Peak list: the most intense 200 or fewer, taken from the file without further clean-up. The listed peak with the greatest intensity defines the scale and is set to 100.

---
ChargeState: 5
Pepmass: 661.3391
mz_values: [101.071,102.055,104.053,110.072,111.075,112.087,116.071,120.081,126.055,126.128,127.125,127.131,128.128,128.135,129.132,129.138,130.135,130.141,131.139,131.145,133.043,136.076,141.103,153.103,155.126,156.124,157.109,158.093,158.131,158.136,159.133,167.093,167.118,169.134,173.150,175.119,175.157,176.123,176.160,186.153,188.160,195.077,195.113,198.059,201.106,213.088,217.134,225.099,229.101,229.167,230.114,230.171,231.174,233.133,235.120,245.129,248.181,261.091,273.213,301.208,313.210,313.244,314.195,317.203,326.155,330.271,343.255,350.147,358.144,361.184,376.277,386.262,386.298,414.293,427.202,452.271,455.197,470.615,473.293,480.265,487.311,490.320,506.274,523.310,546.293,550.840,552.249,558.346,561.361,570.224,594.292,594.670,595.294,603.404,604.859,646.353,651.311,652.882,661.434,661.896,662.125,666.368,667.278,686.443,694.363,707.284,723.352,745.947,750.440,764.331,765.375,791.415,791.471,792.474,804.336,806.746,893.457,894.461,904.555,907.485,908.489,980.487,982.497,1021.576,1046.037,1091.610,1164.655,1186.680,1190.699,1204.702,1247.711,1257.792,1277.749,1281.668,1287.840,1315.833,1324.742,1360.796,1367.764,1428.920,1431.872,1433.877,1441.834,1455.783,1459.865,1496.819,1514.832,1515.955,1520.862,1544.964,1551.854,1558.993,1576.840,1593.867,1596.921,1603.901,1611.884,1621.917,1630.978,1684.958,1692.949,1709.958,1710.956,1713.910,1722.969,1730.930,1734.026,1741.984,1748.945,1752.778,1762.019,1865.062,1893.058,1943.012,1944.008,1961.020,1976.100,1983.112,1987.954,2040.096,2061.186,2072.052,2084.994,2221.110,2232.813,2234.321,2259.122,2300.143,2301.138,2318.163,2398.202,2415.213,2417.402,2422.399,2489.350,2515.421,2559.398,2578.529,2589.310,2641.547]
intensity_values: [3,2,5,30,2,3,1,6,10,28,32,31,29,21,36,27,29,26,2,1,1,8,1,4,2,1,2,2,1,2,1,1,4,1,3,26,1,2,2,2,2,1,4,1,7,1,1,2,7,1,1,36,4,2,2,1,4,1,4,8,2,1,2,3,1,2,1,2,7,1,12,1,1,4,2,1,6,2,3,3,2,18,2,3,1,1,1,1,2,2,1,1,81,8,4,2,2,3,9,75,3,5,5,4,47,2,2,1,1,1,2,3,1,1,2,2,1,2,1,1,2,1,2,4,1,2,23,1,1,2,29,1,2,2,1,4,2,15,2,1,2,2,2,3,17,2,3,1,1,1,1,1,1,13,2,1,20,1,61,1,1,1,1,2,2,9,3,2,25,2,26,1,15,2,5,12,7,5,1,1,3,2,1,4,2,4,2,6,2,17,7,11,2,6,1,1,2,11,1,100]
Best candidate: (tmt)-SYDVPPPPMEPDHPFYSNISK(tmt)DRR (0.99)
Molecular formula: C143[13C]8H226N36[15N]2O43S
Precursor mass error: -0.1 ppm
Cleavages seen: 15 of 23
Neutral mass: 3301.659 Da
Order taken from the database: M9-E10, P11-D12, S17-R23
Annotated peaks: 102.055 [imm(E)]; 104.053 [imm(M)]; 110.072 [imm(H)]; 111.075 [imm(H) M+1]; 112.087 [imm(R-NH3)]; 120.081 [imm(F)]; 126.128 [reporter]; 127.125 [reporter]; 127.131 [reporter]; 128.128 [reporter]; 128.135 [reporter]; 129.132 [reporter]; 129.138 [reporter]; 130.135 [reporter]; 130.141 [reporter]; 131.139 [reporter]; 131.145 [reporter]; 136.076 [imm(Y)]; 157.109 [y1-H2O]; 158.093 [y1-NH3]; 175.119 [y1]; 176.123 [y1 M+1]; 230.171 [tag ion]; 231.174 [tag ion M+1]; 313.210 [y2-H2O]; 314.195 [y2-NH3]; 317.203 [b1]; 326.155 [int(PPM)]; 350.147 [int(PDH)]; 358.144 [int(PME)]; 452.271 [a2]; 455.197 [int(PPME)]; 480.265 [b2]; 552.249 [int(PPPME)]; 570.224 [int(PMEPD)]; 595.294 [b3]; 666.368 [a4]; 667.278 [int(PPMEPD)]; 694.363 [b4]; 707.284 [int(PMEPDH)]; 791.415 [b5]; 1186.680 [y8-H2O]; 1204.702 [y8]; 1367.764 [y9]; 1496.819 [y10-H2O]; 1514.832 [y10]; 1593.867 [y11-H2O]; 1611.884 [y11]; 1730.930 [y12-H2O]; 1748.945 [y12]; 1943.012 [y14-H2O]; 1944.008 [y14-NH3]; 1961.020 [y14]; 2072.052 [y15-H2O]; 2221.110 [y16]; 2300.143 [y17-H2O]; 2301.138 [y17-H2O M+1]; 2318.163 [y17]; 2398.202 [y18-NH3]; 2415.213 [y18]

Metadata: Derived from Homo sapiens. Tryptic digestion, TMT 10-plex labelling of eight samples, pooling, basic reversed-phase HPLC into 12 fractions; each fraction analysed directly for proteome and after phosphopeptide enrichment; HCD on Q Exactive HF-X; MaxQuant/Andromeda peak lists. Sample conditions: strain: iPSC line with NKX2-1 GFP and SFTPC tdTomato reporters; material: iPSC-derived alveolar epithelial type 2 cells; genotype: doxycycline-inducible KRAS G12D in AAVS1; extract: whole proteome; tmt mix: doxycycline vs vehicle. The protease here was trypsin. Instrument | Q Exactive HF-X. The peak lists were processed by MaxQuant, which moves fragments of known charge to their 1+ m/z.